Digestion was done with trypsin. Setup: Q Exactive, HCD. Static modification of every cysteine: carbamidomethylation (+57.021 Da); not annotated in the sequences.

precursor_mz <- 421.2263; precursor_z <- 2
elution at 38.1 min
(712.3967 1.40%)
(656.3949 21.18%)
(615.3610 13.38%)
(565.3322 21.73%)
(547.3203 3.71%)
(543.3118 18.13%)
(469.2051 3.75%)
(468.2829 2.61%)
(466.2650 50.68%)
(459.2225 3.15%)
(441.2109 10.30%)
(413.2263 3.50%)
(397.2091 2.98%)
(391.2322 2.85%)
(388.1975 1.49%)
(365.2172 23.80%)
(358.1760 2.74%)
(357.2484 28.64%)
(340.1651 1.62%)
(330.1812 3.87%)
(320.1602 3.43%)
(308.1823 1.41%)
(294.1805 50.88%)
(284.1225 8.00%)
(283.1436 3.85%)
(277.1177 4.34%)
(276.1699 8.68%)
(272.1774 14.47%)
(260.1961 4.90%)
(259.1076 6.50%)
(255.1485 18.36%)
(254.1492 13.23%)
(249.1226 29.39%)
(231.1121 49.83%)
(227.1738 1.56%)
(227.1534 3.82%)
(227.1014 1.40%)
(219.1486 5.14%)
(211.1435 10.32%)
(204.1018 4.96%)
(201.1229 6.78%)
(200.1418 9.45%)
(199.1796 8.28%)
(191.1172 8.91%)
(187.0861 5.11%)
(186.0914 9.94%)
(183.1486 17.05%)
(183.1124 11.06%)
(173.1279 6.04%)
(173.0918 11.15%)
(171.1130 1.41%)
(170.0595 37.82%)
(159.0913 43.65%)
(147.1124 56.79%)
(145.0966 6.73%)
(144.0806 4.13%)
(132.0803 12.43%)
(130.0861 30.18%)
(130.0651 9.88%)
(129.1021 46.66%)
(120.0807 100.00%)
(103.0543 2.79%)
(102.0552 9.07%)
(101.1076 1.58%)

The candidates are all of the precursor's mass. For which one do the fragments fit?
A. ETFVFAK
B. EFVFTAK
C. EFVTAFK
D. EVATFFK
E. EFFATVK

Answer: C, EFVTAFK. Matches among the b and y ions: 3 for A, 5 for B, 7 for C, 3 for D and 4 for E.

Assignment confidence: 99%
Peak labels: 101.1076: immonium K | 102.0552: a_1 | 120.0807: immonium F | 129.1021: y_1-H2O | 130.0861: y_1-NH3 | 145.0966: int(TA-CO) | 147.1124: y_1 | 173.0918: int(TA) | 173.1279: int(VT-CO) | 183.1124: int(VT-H2O) | 201.1229: int(VT) | 249.1226: a_2 | 259.1076: b_2-H2O | 276.1699: y_2-H2O | 277.1177: b_2 | 294.1805: y_2 | 320.1602: int(TAF) | 358.1760: b_3-H2O | 365.2172: y_3 | 459.2225: b_4-H2O | 466.2650: y_4 | 547.3203: y_5-H2O | 565.3322: y_5 | 712.3967: y_6